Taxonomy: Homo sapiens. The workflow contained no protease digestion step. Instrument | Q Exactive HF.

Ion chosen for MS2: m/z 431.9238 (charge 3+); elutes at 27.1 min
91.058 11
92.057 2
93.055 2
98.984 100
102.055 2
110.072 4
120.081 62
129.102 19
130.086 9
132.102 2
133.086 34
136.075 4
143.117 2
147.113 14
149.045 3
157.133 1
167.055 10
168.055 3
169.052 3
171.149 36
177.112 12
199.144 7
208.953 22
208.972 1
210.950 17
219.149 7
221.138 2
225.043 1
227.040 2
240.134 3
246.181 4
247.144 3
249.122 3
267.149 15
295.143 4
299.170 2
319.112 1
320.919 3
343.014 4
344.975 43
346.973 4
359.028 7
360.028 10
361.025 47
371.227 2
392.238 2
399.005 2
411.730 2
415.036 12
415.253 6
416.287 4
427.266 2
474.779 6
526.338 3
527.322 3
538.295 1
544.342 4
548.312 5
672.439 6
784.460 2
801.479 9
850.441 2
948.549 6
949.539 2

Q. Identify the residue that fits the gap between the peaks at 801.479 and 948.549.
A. The residue mass of phenylalanine (F) is 147.068, which matches the gap of 147.070.

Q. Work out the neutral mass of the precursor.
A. M = (m/z − 1.00728) × 3 = 1292.750 Da.

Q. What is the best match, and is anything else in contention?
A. VVFFEKQGLVK (prob. 0.99)

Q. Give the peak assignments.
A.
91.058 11 none
92.057 2 none
93.055 2 none
98.984 100 none
102.055 2 immonium E
110.072 4 none
120.081 62 immonium F
129.102 19 y1-H2O
130.086 9 y1-NH3
132.102 2 none
133.086 34 none
136.075 4 none
143.117 2 none
147.113 14 y1
149.045 3 none
157.133 1 none
167.055 10 none
168.055 3 none
169.052 3 none
171.149 36 a2
177.112 12 none
199.144 7 b2
208.953 22 none
208.972 1 none
210.950 17 none
219.149 7 none
221.138 2 none
225.043 1 none
227.040 2 none
240.134 3 none
246.181 4 y2
247.144 3 none
249.122 3 none
267.149 15 none
295.143 4 none
299.170 2 int. QGL
319.112 1 none
320.919 3 none
343.014 4 none
344.975 43 none
346.973 4 none
359.028 7 none
360.028 10 none
361.025 47 none
371.227 2 none
392.238 2 y7-H2O++
399.005 2 none
411.730 2 none
415.036 12 none
415.253 6 none
416.287 4 y4
427.266 2 int. KQGL
474.779 6 y8++
526.338 3 none
527.322 3 y5-NH3
538.295 1 none
544.342 4 y5
548.312 5 y9++
672.439 6 y6
784.460 2 y7-NH3
801.479 9 y7
850.441 2 none
948.549 6 y8
949.539 2 none

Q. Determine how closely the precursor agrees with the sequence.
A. Theory gives m/z 431.9237; the error is then +0.2 ppm.

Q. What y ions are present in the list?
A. y1, y2, y4, y5, y6, y7, y8 and y9.